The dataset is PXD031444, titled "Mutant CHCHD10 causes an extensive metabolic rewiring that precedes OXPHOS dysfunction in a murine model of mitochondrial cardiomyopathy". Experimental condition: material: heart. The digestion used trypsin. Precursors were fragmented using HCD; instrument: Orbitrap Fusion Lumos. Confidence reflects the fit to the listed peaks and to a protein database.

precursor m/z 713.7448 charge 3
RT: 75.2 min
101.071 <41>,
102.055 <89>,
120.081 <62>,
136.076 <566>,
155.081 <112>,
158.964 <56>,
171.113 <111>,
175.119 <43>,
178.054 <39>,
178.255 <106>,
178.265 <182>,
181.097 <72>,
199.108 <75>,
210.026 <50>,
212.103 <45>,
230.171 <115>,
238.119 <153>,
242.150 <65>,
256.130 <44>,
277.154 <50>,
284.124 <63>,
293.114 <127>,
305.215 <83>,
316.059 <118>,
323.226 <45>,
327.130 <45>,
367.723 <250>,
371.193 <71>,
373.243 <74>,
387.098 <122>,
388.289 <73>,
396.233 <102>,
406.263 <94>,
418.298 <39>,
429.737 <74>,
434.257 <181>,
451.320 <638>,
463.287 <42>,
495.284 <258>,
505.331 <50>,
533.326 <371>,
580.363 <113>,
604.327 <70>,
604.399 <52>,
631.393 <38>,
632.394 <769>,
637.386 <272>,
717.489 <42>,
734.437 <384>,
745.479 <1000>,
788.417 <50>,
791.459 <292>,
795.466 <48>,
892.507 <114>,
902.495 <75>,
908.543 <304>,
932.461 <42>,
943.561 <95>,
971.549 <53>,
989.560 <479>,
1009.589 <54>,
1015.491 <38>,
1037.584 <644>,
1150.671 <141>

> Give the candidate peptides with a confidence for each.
{"[+304.2071]-EVVLYEIPTGPGEK[+304.2071]": "99%"}

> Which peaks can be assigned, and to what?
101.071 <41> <n/a>,
102.055 <89> <E immonium>,
120.081 <62> <n/a>,
136.076 <566> <Y immonium>,
155.081 <112> <internal GP>,
158.964 <56> <n/a>,
171.113 <111> <internal PT-CO>,
175.119 <43> <n/a>,
178.054 <39> <n/a>,
178.255 <106> <n/a>,
178.265 <182> <n/a>,
181.097 <72> <internal PT-H2O>,
199.108 <75> <internal PT>,
210.026 <50> <n/a>,
212.103 <45> <internal GPG>,
230.171 <115> <n/a>,
238.119 <153> <internal PTG-H2O>,
242.150 <65> <n/a>,
256.130 <44> <internal PTG>,
277.154 <50> <internal LY>,
284.124 <63> <internal PGE>,
293.114 <127> <internal YE>,
305.215 <83> <intact tag>,
316.059 <118> <n/a>,
323.226 <45> <n/a>,
327.130 <45> <n/a>,
367.723 <250> <y4^2+>,
371.193 <71> <n/a>,
373.243 <74> <n/a>,
387.098 <122> <n/a>,
388.289 <73> <n/a>,
396.233 <102> <y5^2+>,
406.263 <94> <a1>,
418.298 <39> <n/a>,
429.737 <74> <n/a>,
434.257 <181> <b1>,
451.320 <638> <y1>,
463.287 <42> <n/a>,
495.284 <258> <y7^2+>,
505.331 <50> <a2>,
533.326 <371> <b2>,
580.363 <113> <y2>,
604.327 <70> <n/a>,
604.399 <52> <a3>,
631.393 <38> <n/a>,
632.394 <769> <b3>,
637.386 <272> <y3>,
717.489 <42> <a4>,
734.437 <384> <y4>,
745.479 <1000> <b4>,
788.417 <50> <n/a>,
791.459 <292> <y5>,
795.466 <48> <n/a>,
892.507 <114> <y6>,
902.495 <75> <n/a>,
908.543 <304> <b5>,
932.461 <42> <n/a>,
943.561 <95> <n/a>,
971.549 <53> <y7-H2O>,
989.560 <479> <y7>,
1009.589 <54> <a6>,
1015.491 <38> <n/a>,
1037.584 <644> <b6>,
1150.671 <141> <b7>

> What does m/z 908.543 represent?
That's b5 at m/z 908.543, in other words the first 5 residues (EVVLY), charge 1+.

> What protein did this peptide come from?
Valine--tRNA ligase, mitochondrial (Vars2, Q3U2A8), residues 80 to 93.

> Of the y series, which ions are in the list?
y1, y2, y3, y4, y5, y6 and y7.

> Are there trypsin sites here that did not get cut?
There are none.